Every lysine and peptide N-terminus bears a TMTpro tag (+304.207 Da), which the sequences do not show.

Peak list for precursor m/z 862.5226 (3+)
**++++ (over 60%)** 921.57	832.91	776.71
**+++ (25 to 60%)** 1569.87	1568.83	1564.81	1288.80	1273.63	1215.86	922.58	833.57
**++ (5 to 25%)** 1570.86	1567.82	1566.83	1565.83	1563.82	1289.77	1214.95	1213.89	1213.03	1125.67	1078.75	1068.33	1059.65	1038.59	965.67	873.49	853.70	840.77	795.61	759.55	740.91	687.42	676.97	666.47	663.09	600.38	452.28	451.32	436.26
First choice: LKPEYLQALPEMLK
Assignment confidence: good
Calculated monoisotopic mass: 2584.5484 Da | Precursor error: -0.9 ppm | Intensity explained: 38% | Backbone bonds with an ion: 5 of 13 | Residues the ladder does not order: L1-L6, P10-L13
Ion assignments: {"y1": 451.32, "b6²⁺": 676.97, "b7²⁺": 740.91, "b8²⁺": 776.71, "b9²⁺": 832.91, "y5": 921.57, "y5 iso1": 922.58, "b13²⁺": 1068.33}

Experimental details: The origin of the sample is Homo sapiens. Experimental condition: strain: HEK293T; material: cultured cells; extract: AHA-labelled newly synthesized proteins, streptavidin enrichment. Protease used: trypsin. These are CID spectra acquired on Orbitrap Fusion Lumos. MS2 resolution: low (0.5 m/z tolerance).